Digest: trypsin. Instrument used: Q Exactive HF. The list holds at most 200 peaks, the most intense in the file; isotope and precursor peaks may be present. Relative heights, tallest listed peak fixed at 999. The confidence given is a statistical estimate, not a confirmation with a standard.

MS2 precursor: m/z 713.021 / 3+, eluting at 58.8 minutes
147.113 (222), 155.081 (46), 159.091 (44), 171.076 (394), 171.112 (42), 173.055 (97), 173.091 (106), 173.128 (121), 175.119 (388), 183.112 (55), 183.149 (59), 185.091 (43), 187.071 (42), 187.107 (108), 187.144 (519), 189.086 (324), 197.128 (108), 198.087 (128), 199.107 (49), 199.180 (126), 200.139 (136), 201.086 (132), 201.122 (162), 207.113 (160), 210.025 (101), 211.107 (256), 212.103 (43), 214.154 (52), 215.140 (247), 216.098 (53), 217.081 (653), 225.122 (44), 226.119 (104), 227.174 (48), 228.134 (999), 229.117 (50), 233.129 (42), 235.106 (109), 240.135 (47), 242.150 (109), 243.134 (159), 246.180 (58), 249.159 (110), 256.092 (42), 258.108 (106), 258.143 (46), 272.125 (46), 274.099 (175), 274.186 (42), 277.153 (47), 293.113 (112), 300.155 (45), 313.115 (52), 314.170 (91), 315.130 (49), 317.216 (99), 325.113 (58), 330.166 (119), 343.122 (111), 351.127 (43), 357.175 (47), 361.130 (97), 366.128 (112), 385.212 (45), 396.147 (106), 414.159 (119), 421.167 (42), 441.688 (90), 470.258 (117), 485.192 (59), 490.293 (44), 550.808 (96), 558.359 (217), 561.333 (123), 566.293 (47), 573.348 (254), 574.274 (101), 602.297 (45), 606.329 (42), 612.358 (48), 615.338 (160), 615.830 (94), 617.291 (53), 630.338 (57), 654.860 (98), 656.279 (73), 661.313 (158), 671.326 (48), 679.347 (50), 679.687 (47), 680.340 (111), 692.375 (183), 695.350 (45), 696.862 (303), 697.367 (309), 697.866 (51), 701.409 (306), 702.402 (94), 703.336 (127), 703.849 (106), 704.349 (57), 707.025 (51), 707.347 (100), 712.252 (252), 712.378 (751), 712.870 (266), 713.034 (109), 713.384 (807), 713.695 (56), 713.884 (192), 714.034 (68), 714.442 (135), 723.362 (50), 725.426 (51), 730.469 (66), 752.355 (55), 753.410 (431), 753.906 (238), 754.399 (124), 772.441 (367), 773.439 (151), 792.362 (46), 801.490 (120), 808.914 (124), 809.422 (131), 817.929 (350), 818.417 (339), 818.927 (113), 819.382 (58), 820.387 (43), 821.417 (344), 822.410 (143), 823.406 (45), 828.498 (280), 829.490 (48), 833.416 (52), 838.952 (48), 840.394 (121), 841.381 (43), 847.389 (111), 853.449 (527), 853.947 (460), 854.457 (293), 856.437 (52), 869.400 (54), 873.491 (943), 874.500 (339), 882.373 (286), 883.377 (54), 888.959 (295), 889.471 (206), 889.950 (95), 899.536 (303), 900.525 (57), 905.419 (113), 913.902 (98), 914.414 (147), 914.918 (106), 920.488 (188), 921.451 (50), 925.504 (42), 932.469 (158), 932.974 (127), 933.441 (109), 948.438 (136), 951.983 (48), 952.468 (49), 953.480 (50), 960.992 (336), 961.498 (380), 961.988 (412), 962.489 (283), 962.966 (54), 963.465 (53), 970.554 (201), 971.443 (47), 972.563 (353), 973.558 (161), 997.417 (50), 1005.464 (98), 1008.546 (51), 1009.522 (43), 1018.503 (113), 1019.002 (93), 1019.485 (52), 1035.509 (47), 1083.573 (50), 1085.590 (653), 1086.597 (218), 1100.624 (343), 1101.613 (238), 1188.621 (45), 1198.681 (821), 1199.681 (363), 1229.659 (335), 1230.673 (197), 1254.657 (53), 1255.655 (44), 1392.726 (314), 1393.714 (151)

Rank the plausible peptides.
TDGSAAELYEQVTAQGNKVR
Reliability: 0.99

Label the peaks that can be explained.
ion	m/z
y1	175.119
a2	189.086
internal GSA-H2O	198.087
internal GSA	216.098
b2	217.081
b3-H2O	256.092
internal AAE	272.125
b3	274.099
y2	274.186
internal AEL	314.170
b4-H2O	343.122
internal EQV	357.175
b4	361.130
b5-H2O	414.159
b6-H2O	485.192
y10^2+	550.808
y5	573.348
y11-H2O^2+	606.329
y11^2+	615.338
y12^2+	696.862
y12^2+ 13C	697.367
y12^2+ 13C2	697.866
y6	701.409
p-H2O^3+	707.025
p-NH3^3+	707.347
y13^2+	753.410
y13^2+ 13C	753.906
y7	772.441
y7 13C	773.439
y14-H2O^2+	808.914
y14-H2O^2+ 13C	809.422
y14^2+	817.929
y15^2+	853.449
y15^2+ 13C	853.947
y8	873.491
y8 13C	874.500
y16^2+	888.959
y17^2+	932.469
y17^2+ 13C	932.974
y18-H2O^2+	951.983
y18-NH3^2+	952.468
y18^2+	960.992
y18^2+ 13C	961.498
y9	972.563
y9 13C	973.558
y19^2+	1018.503
y19^2+ 13C	1019.002
y10-NH3	1083.573
y10	1100.624
y11	1229.659
y11 13C	1230.673
y12	1392.726
Likely also present: VQIDAANGVGALAVK, 2+, precursor 713.41. Ions: y1 147.113, b2 228.134, y2 246.180, y3 317.216, y6 558.359, y9 828.498, y10 899.536, y12 1085.590, y13 1198.681